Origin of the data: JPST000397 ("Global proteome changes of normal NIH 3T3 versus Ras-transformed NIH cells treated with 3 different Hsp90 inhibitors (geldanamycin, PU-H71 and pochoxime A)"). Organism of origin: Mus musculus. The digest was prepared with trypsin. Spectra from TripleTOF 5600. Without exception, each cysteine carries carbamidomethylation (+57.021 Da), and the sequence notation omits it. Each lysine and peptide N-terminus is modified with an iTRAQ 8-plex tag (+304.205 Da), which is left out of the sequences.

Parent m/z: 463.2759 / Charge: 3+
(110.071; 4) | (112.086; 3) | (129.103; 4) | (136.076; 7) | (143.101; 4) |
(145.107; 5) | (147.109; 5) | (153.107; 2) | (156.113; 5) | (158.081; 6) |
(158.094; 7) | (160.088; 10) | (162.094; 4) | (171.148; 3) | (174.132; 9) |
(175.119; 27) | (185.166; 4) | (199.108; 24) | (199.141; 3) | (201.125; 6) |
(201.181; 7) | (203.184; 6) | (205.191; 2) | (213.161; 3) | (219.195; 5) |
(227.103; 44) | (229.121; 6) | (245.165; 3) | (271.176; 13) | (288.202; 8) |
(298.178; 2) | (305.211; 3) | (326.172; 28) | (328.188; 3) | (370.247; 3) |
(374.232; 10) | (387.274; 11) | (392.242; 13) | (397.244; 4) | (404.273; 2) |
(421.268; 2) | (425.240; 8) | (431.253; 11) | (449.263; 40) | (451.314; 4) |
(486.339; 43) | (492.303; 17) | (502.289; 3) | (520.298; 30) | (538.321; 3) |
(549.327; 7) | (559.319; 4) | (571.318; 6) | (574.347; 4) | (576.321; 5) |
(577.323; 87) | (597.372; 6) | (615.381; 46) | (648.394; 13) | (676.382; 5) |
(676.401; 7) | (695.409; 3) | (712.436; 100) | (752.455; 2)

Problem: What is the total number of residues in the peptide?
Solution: Peptide length = 11 residues.

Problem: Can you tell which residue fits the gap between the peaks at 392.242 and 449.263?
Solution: A residue mass of 57.021, that of glycine (G), matches the observed gap of 57.021.

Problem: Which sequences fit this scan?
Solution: SGAGVPEVVLR
Probability: 0.99
Also possible: nothing close

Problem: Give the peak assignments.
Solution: 112.086: immonium R-NH3; 158.094: y1-NH3; 175.119: y1; 185.166: internal-VL-CO; 199.108: internal-PE-CO; 213.161: internal-VL; 227.103: internal-PE; 271.176: y2-NH3; 288.202: y2; 305.211: tag ion; 326.172: internal-VPE; 328.188: internal-EVV; 370.247: y3-NH3; 387.274: y3; 392.242: b1; 397.244: y7-H2O^2+; 421.268: a2; 425.240: internal-VPEV; 431.253: b2-H2O; 449.263: b2; 486.339: y4; 492.303: a3; 502.289: b3-H2O; 520.298: b3; 538.321: internal-PEVVL; 549.327: a4; 559.319: b4-H2O; 577.323: b4; 597.372: y5-H2O; 615.381: y5; 648.394: a5; 676.401: b5; 695.409: y6-NH3; 712.436: y6

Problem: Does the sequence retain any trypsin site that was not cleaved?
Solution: None were missed.

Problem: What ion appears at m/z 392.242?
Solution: mz=392.242; ion=b1; description=the first residue (S), charge 1+

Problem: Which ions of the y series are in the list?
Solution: y1, y2, y3, y4, y5 and y6.